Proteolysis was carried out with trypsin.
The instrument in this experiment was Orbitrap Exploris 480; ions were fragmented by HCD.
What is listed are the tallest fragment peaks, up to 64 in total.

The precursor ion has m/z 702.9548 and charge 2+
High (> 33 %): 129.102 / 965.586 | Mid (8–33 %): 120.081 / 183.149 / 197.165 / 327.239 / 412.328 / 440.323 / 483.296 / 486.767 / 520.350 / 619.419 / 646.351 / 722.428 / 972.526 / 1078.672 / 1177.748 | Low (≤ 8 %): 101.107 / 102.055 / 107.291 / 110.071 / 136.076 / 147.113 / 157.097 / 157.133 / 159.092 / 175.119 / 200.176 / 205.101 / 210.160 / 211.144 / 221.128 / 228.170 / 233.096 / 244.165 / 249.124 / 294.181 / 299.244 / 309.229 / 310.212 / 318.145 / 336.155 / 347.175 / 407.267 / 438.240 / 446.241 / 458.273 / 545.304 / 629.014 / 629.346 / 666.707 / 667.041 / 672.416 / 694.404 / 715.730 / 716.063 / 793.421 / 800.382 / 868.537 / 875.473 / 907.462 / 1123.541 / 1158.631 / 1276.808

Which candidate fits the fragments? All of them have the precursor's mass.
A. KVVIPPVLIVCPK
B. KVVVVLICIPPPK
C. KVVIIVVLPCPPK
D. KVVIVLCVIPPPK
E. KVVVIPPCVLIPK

Answer A: KVVIPPVLIVCPK. How many b and y ions match? 14 for A, 7 for B, 10 for C, 10 for D and 8 for E.

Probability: 99%
Marked peaks: 147.113 [y1] | 244.165 [y2] | 347.175 [y3] | 446.241 [y4] | 672.416 [y6] | 868.537 [y8] | 965.586 [y9] | 483.296 [y9 2+] | 1078.672 [y10] | 1177.748 [y11] | 1276.808 [y12] | 228.170 [b2] | 327.239 [b3] | 440.323 [b4] | 129.102 [y1-H2O] | 210.160 [b2-H2O] | 211.144 [b2-NH3] | 309.229 [b3-H2O] | 310.212 [b3-NH3] | 520.350 [b5-NH3] | 101.107 [a1] | 200.176 [a2] | 299.244 [a3] | 412.328 [a4] | 294.181 [internal-PPV] | 407.267 [internal-VIPP] | 619.419 [internal-PPVLIV]
Probably co-isolated: TFSVPPGFQSALR [z=2] - 175.119 [y1] | 249.124 [b2] | 336.155 [b3] | 875.473 [y8] | 972.526 [y9] | 1158.631 [y11]